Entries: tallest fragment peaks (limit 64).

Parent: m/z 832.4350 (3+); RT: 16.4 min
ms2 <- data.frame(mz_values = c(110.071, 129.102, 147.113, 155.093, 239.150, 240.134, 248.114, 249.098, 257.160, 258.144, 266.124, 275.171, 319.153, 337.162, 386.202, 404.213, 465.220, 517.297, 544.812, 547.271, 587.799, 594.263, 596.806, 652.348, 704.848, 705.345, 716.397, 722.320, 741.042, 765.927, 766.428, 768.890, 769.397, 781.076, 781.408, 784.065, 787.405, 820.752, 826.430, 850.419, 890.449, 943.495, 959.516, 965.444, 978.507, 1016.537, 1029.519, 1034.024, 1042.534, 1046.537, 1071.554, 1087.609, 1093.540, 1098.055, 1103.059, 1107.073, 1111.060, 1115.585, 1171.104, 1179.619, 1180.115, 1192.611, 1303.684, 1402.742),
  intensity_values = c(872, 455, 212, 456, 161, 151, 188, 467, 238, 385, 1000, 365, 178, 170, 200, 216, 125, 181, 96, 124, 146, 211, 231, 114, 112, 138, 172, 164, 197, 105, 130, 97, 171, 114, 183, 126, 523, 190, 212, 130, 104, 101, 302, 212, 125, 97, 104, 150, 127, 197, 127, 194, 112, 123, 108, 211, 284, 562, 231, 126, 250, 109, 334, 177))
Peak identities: 147.113 [y1 +K] | 275.171 [y2 +Q] | 404.213 [y3 +E] | 517.297 [y4 +L] | 716.397 [y6 +QA] | 959.516 [y8 +KD] | 1087.609 [y9 +K] | 1303.684 [y11 +SE] | 652.348 [y11²⁺] | 1402.742 [y12 +V] | 765.927 [y13²⁺ +K] | 1115.585 [y19²⁺] | 1179.619 [y20²⁺ +Q] | 266.124 [b2 +HQ] | 337.162 [b3 +A] | 465.220 [b4 +Q] | 594.263 [b5 +E] | 722.320 [b6 +Q] | 850.419 [b7 +K] | 965.444 [b8 +D] | 1093.540 [b9 +K] | 547.271 [b9²⁺] | 1192.611 [b10 +V] | 596.806 [b10²⁺] | 704.848 [b12²⁺ +SE] | 768.890 [b13²⁺ +K] | 890.449 [b15²⁺ +KD] | 1046.537 [b18²⁺ +QAL] | 1111.060 [b19²⁺ +E] | 129.102 [y1-H2O] | 257.160 [y2-H2O] | 258.144 [y2-NH3] | 386.202 [y3-H2O] | 1071.554 [y18-NH3²⁺] | 1107.073 [y19-NH3²⁺] | 1171.104 [y20-NH3²⁺] | 248.114 [b2-H2O] | 249.098 [b2-NH3] | 319.153 [b3-H2O] | 587.799 [b10-H2O²⁺] | 826.430 [parent-H2O³⁺] | 110.071 [imm H] | 705.345 [b12²⁺ M+1] | 766.428 [y13²⁺ M+1] | 769.397 [b13²⁺ M+1] | 1180.115 [y20²⁺ M+1]
First choice: HQAQEQKDKVSEKKDQALEQK, confident
Elemental formula: C104H175N33O38
Precursor error: +2.2 ppm
Cleavages seen: 17 of 20
Precursor neutral mass: 2494.283 Da

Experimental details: Organism: Homo sapiens. Sample conditions: clinical group: histologically normal; time: adult; material: frontal cortex; extract: basic reversed-phase peptide fractionation; method: basic reversed-phase fractionation, LTQ Orbitrap Elite; fraction: 05. Digestion protease: trypsin. Which fragmentation method? HCD.